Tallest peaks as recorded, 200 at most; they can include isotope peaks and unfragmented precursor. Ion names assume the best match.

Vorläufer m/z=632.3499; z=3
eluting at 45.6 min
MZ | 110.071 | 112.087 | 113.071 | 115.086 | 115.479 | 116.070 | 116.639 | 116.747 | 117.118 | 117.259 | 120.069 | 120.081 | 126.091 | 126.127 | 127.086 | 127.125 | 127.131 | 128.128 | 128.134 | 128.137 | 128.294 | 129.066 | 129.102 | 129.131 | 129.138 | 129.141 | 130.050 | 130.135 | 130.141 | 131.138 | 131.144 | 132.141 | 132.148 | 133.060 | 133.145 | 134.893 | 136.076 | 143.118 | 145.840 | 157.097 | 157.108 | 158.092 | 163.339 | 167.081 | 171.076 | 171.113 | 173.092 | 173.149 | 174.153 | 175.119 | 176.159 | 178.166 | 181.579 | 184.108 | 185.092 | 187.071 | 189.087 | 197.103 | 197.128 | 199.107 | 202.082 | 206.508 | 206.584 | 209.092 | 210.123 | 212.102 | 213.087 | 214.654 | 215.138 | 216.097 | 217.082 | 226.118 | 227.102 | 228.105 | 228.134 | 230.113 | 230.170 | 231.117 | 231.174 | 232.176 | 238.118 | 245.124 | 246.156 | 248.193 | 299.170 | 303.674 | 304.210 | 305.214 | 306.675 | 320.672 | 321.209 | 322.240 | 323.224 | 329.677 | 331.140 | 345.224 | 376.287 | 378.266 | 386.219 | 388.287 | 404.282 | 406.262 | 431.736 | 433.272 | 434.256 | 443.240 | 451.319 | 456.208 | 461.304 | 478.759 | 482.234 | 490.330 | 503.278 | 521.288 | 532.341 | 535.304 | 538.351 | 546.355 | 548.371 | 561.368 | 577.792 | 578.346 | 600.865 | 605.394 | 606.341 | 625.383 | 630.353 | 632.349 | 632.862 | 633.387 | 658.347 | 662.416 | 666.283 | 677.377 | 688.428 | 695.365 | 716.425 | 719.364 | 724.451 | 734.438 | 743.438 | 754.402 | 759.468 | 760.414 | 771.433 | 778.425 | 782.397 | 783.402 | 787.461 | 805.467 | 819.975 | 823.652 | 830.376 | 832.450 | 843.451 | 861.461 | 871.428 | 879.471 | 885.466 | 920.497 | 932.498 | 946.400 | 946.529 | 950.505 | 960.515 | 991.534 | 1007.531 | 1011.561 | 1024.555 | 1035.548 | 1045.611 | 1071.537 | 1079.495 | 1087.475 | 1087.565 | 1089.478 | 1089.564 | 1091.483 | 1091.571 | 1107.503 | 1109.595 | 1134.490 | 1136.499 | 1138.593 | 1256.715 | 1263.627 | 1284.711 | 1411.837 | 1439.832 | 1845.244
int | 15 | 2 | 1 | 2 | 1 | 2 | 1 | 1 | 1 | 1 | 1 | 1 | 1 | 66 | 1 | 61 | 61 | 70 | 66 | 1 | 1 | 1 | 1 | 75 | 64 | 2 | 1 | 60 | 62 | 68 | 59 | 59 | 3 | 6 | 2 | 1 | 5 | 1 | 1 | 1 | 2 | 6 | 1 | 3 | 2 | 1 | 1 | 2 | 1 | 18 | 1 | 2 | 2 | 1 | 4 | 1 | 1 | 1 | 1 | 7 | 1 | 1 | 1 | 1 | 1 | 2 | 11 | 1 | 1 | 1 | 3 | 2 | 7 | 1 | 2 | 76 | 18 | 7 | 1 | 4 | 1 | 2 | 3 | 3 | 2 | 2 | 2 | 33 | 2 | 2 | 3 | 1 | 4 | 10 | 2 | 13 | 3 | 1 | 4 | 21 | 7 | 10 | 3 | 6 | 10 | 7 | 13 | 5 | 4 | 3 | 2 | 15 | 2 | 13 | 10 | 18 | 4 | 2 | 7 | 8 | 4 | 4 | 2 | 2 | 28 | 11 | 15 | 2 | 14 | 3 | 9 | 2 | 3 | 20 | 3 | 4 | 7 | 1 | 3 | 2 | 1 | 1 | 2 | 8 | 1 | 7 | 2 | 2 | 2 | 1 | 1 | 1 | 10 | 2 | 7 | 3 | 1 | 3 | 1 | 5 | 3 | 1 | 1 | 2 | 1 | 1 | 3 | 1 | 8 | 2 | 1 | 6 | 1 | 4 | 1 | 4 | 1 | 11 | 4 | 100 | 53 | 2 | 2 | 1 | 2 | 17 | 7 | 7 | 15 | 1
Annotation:
230.113 → y2+ +PN
456.208 → y4+ +PE
406.262 → b1+ +[+304.2071]-T
535.304 → b2+ +E
606.341 → b3+ +A
677.377 → b4+ +A
778.425 → b5+ +T
879.471 → b6+ +T
950.505 → b7+ +A
1007.531 → b8+ +G
1439.832 → b9+ +K[+304.2071]
212.102 → y2-H2O+
213.087 → y2-NH3+
760.414 → b5-H2O+
861.461 → b6-H2O+
932.498 → b7-H2O+
378.266 → a1+
578.346 → a3+
1411.837 → a9+
632.349 → precursor+++
561.368 → internal AGK[+304.2071]
662.416 → internal TAGK[+304.2071]
716.425 → internal GK[+304.2071]PE
305.214 → cleaved tag
126.127 → tag reporter
127.125 → tag reporter
127.131 → tag reporter
128.128 → tag reporter
128.134 → tag reporter
128.137 → tag reporter
129.131 → tag reporter
129.138 → tag reporter
129.141 → tag reporter
130.135 → tag reporter
130.141 → tag reporter
131.138 → tag reporter
131.144 → tag reporter
132.141 → tag reporter
132.148 → tag reporter
133.145 → tag reporter
231.117 → y2+ 13C
Likeliest peptide: [+304.2071]-TEAATTAGK[+304.2071]PEPN, secure
Mods: a TMTpro tag on the N-terminus and a TMTpro tag on K9 | Formula: C69[13C]14H137N17[15N]4O28 | Error: -0.8 ppm | Intensity explained: 61% | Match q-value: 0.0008 | Taxon: Mus musculus | Neutral mass: 1894.028 Da | Order taken from the database: P10-E11, P12-N13

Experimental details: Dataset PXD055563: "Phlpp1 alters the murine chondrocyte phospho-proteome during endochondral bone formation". The material is from Mus musculus. Proteolytic enzyme: trypsin. MS/MS acquired on Orbitrap Fusion Lumos.